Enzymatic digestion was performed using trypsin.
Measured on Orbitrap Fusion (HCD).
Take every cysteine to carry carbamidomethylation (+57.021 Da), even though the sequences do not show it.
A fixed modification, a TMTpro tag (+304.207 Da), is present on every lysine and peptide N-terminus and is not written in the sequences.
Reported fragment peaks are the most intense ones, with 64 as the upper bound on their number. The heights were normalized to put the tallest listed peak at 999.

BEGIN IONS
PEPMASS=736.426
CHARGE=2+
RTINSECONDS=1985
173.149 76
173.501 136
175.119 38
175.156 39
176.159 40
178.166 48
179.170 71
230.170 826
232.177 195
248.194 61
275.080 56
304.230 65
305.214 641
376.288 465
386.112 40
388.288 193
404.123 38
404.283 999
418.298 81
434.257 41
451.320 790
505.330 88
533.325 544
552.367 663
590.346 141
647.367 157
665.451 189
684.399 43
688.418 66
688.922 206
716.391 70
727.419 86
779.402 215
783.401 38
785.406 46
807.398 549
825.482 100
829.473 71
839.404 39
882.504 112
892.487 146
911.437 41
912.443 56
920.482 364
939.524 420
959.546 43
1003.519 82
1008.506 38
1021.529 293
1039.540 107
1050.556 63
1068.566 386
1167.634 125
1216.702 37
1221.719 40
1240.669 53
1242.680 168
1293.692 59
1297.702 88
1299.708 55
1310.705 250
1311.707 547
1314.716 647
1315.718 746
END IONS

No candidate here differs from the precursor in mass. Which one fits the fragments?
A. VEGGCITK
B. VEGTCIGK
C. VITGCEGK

Result: A, VEGGCITK. Matches (b and y ions) = 14 for A, 8 for B and 4 for C.

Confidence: secure, 99%
Explained peaks: b1 (404.283) | y1 (451.320) | y2 (552.367) | whole tag (305.214) | b5 (807.398) | b2 (533.325) | a1 (376.288) | y6 (939.524) | y7 (1068.566) | b6 (920.482) | b7 (1021.529) | a5 (779.402) | y3 (665.451) | b4 (647.367) | a6 (892.487) | b3 (590.346) | y5 (882.504) | y4 (825.482) | a2 (505.330) | precursor-H2O++ (727.419) | b7-H2O (1003.519) | y7-H2O (1050.556) | internal-GGC (275.080) | internal-EGGC (404.123)